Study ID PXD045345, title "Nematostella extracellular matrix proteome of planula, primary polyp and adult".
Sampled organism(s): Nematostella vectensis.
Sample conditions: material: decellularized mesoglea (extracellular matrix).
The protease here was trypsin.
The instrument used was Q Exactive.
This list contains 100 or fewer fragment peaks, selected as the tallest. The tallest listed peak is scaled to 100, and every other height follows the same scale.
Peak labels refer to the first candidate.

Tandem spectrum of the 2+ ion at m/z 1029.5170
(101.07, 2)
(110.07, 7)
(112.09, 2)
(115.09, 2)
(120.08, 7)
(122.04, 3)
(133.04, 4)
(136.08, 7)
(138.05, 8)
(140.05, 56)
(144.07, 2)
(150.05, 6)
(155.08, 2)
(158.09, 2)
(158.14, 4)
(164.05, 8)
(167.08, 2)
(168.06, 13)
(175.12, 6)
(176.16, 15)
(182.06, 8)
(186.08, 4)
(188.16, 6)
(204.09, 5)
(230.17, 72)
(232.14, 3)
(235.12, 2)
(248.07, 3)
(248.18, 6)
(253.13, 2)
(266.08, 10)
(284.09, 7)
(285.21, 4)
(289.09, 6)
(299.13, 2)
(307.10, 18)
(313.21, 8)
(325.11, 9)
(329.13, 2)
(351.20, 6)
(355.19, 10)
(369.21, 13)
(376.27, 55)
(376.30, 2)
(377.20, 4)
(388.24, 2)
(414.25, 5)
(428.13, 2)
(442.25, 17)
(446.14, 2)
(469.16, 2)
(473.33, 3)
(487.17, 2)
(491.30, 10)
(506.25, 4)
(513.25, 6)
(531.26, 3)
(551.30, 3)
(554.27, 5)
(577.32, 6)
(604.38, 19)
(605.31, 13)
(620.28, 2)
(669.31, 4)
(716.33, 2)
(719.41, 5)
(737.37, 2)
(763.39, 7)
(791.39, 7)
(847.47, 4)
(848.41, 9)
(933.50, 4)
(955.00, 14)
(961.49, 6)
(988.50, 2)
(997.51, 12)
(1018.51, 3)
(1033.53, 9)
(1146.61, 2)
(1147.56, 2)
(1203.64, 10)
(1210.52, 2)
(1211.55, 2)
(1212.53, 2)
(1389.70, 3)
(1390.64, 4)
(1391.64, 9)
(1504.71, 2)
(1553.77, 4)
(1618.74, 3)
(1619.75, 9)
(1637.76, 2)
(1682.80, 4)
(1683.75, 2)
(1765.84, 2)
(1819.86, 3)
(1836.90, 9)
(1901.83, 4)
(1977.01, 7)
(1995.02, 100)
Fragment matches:
  376.27 y1
  491.30 y2
  604.38 y3
  719.41 y4
  847.47 y5
  1033.53 y7
  1146.61 y8
  1203.64 y9
  1389.70 y10
  377.20 b1
  506.25 b2
  669.31 b3
  1211.55 b8
  442.25 b2-64
  605.31 b3-64
  791.39 b4-64
  848.41 b5-64
  961.49 b6-64
  1018.51 b7-64
  1147.56 b8-64
  1390.64 b10-64
  997.51 precursor-64^2+
  101.07 imm. Q
  136.08 imm. Y
  230.17 tag ion
Best hit: (tmt)-M(ox)EYWGLGEQDLDK(tmt) [near certain]
Precursor mass error: +0.6 ppm | Backbone bonds with an ion: 11 of 12 | Residues the ladder does not order: G7-E8